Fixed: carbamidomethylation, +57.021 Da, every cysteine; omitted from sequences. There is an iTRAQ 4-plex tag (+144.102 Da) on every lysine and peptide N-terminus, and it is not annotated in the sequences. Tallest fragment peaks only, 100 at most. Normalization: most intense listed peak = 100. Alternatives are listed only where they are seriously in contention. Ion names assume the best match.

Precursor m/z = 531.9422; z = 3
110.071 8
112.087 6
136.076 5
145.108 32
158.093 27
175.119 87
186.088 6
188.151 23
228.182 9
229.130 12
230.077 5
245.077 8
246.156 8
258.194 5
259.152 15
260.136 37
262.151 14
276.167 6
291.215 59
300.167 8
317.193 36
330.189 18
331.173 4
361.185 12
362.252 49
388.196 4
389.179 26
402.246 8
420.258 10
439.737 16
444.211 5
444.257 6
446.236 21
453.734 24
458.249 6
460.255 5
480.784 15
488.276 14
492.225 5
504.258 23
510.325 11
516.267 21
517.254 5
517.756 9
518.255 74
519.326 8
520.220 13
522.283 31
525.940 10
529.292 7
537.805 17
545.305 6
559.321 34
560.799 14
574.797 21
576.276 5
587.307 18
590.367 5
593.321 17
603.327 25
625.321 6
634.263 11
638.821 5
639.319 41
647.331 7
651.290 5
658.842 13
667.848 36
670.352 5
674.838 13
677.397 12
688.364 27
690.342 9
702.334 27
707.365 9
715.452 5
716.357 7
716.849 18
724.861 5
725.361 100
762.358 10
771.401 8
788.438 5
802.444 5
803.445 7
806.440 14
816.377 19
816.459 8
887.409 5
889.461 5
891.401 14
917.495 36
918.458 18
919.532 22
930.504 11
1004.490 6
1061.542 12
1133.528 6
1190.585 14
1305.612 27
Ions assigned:
mz,ion
175.119,y1
518.255,b6²⁺
639.319,b8²⁺
260.136,b1
667.848,y10²⁺
317.193,y3
559.321,y5
145.108,cleaved tag
158.093,y1-NH3
688.364,y6
389.179,b2
603.327,y9²⁺
453.734,b5²⁺
446.236,y4
574.797,b7²⁺
537.805,y8²⁺
480.784,y7²⁺
674.838,b9²⁺
520.220,b3
658.842,y10-H2O²⁺
361.185,a2
229.130,y2-NH3
634.263,b4
525.940,precursor-H2O³⁺
402.246,int KE
246.156,y2
300.167,y3-NH3
529.292,y8-NH3²⁺
647.331,int EMNK
112.087,R-NH3 immonium
670.352,y6-H2O
492.225,a3
ID: DEMNKEIEAAR
Assignment confidence: 99%
PTMs: only the fixed ones
Calculated monoisotopic mass: 1592.8072 Da
Mass error: -1.5 ppm
Backbone bonds with an ion: 10 of 10
Protein match: Outer dense fiber protein 2 (Odf2, A3KGV1)
Position in protein: 576-586
Order not shown by the fragments: none

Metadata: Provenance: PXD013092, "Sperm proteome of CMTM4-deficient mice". Sample from Mus musculus. Experimental condition: material: sperm; itraq mix: Cmtm4 knockout and wild type. The digesting enzyme was trypsin. Instrument of acquisition: Q Exactive.